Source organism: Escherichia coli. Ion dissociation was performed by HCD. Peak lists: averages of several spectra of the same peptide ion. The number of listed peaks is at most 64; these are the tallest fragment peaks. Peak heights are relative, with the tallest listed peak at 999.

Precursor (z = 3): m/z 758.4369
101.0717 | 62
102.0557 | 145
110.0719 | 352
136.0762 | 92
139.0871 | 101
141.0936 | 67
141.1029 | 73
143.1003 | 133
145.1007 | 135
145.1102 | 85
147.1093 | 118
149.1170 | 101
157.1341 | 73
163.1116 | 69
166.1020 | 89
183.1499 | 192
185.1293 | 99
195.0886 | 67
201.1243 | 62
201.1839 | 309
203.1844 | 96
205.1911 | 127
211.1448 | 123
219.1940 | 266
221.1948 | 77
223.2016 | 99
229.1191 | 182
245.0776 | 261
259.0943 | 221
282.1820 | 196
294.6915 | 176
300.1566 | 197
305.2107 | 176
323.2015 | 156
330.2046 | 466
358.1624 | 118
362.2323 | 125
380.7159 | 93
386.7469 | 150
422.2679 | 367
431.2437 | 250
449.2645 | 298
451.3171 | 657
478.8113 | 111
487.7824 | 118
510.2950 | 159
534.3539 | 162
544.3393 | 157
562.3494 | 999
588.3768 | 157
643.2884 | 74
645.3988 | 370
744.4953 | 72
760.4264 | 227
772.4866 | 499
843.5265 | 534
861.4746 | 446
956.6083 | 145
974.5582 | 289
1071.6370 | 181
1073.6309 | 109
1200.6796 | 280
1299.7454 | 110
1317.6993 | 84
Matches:
* (itraq8)-GSLPIALDEVITDGHK(itraq8) (high)
PTMs: an iTRAQ 8-plex tag on the N-terminus and an iTRAQ 8-plex tag on K16; Molecular formula: C87[13C]14H169N25[15N]2O31; Monoisotopic mass: 2272.2888 Da; Matched intensity: 72%; Protein: Bifunctional aldehyde-alcohol dehydrogenase AdhE (adhE, P0A9Q7); Protein positions: 465-480; Organism: Escherichia coli; Order not shown by the fragments: P4-I5
Identified fragments:
101.0717 | 62 <none>
102.0557 | 145 <imm. E>
110.0719 | 352 <imm. H>
136.0762 | 92 <none>
139.0871 | 101 <none>
141.0936 | 67 <none>
141.1029 | 73 <none>
143.1003 | 133 <none>
145.1007 | 135 <none>
145.1102 | 85 <none>
147.1093 | 118 <none>
149.1170 | 101 <none>
157.1341 | 73 <int(IA-28)>
163.1116 | 69 <none>
166.1020 | 89 <none>
183.1499 | 192 <int(LP-28)>
185.1293 | 99 <int(IA)>
195.0886 | 67 <int(GH)>
201.1243 | 62 <int(SL)>
201.1839 | 309 <none>
203.1844 | 96 <none>
205.1911 | 127 <none>
211.1448 | 123 <int(LP)>
219.1940 | 266 <none>
221.1948 | 77 <none>
223.2016 | 99 <none>
229.1191 | 182 <int(LD)>
245.0776 | 261 <int(DE)>
259.0943 | 221 <none>
282.1820 | 196 <int(PIA)>
294.6915 | 176 <y2(2+)>
300.1566 | 197 <int(ALD)>
305.2107 | 176 <intact tag>
323.2015 | 156 <y3(2+)>
330.2046 | 466 <none>
358.1624 | 118 <int(LDE)>
362.2323 | 125 <b1>
380.7159 | 93 <y4(2+)>
386.7469 | 150 <none>
422.2679 | 367 <none>
431.2437 | 250 <y5(2+)>
449.2645 | 298 <b2>
451.3171 | 657 <y1>
478.8113 | 111 <none>
487.7824 | 118 <y6(2+)>
510.2950 | 159 <int(PIALD)>
534.3539 | 162 <a3>
544.3393 | 157 <b3-18>
562.3494 | 999 <b3>
588.3768 | 157 <y2>
643.2884 | 74 <none>
645.3988 | 370 <y3>
744.4953 | 72 <a5>
760.4264 | 227 <y4>
772.4866 | 499 <b5>
843.5265 | 534 <b6>
861.4746 | 446 <y5>
956.6083 | 145 <b7>
974.5582 | 289 <y6>
1071.6370 | 181 <b8>
1073.6309 | 109 <y7>
1200.6796 | 280 <b9>
1299.7454 | 110 <b10>
1317.6993 | 84 <y9>